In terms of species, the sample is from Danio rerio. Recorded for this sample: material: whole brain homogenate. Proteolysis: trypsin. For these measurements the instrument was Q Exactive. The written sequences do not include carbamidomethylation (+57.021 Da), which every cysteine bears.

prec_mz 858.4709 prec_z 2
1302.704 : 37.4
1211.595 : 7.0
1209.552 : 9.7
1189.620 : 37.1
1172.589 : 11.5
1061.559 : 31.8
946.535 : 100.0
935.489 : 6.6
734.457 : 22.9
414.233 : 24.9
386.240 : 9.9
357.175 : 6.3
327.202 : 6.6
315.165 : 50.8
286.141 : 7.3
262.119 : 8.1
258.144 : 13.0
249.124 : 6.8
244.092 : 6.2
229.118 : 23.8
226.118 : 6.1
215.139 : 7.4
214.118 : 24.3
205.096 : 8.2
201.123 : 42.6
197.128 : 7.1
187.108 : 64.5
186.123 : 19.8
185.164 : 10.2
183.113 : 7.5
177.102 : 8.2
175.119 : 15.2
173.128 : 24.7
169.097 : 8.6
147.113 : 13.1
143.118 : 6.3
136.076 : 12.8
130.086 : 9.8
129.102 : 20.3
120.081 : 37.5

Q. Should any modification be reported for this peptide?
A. Modifications to report: none.

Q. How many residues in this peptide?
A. Number of residues: 15.

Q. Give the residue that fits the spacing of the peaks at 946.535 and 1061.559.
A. The gap is 115.024, which matches aspartate (D), residue mass 115.027.

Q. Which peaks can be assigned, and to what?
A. 946.535 y8, 315.165 b3, 201.123 b2, 1302.704 y11, 1189.620 y10, 1061.559 y9, 414.233 b4, 173.128 a2, 214.118 int. VN, 734.457 y6, 186.123 int. VN-CO, 175.119 y1, 136.076 Y immonium, 1172.589 y10-NH3, 386.240 a4, 183.113 b2-H2O, 327.202 int. NVL, 357.175 int. LQD, 244.092 int. QD

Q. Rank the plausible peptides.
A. TVNVLQDPDYALIVR
How sure: confident

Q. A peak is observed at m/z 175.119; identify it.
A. At m/z 175.119: y1, corresponding to the last residue (R), charge 1+.

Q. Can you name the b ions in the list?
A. b2, b3 and b4.

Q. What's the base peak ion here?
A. Peak at m/z 946.535, assigned y8: the last 8 residues (PDYALIVR), charge 1+.

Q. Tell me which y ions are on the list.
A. y1, y6, y8, y9, y10 and y11.